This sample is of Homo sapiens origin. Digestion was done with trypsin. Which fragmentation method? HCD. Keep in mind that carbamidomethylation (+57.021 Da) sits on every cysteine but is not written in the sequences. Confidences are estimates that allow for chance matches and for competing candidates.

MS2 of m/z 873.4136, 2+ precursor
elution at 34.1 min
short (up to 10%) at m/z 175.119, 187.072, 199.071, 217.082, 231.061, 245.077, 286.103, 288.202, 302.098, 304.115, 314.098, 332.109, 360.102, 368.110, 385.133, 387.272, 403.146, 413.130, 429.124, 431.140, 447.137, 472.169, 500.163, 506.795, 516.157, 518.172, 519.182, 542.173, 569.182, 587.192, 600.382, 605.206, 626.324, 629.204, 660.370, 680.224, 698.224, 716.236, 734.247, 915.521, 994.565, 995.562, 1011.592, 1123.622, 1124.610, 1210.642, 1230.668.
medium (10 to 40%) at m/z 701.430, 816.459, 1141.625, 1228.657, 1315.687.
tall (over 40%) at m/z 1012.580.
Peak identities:
y1	175.119
b2	187.072
internal ES-H2O	199.071
internal ES	217.082
internal DD	231.061
internal DE	245.077
internal ESS-H2O	286.103
y2	288.202
b3	302.098
internal ESS	304.115
internal DES-H2O	314.098
internal DES	332.109
internal DDE	360.102
y3	387.272
a4	403.146
b4-H2O	413.130
b4	431.140
internal DDES	447.137
b5-H2O	500.163
y9++	506.795
b5	518.172
b6-H2O	587.192
y5	600.382
b6	605.206
y6	701.430
b7-H2O	716.236
b7	734.247
y7	816.459
y8	915.521
y9-H2O	994.565
y9-NH3	995.562
y9	1012.580
y10-H2O	1123.622
y10	1141.625
y11-H2O	1210.642
y11	1228.657
y12	1315.687
Likeliest peptide: ADDESSEPVN[+0.9840]TNVVLR (prob. 0.99)
Elemental formula: C71H116N20O31
Mass error: +0.6 ppm
Matched intensity: 90%
Backbone bonds with an ion: 13 of 15
From protein: Neuronal acetylcholine receptor subunit alpha-9 (CHRNA9, Q9UGM1)
Protein positions: 123-138
Organism: Homo sapiens
Precursor neutral mass: 1744.813 Da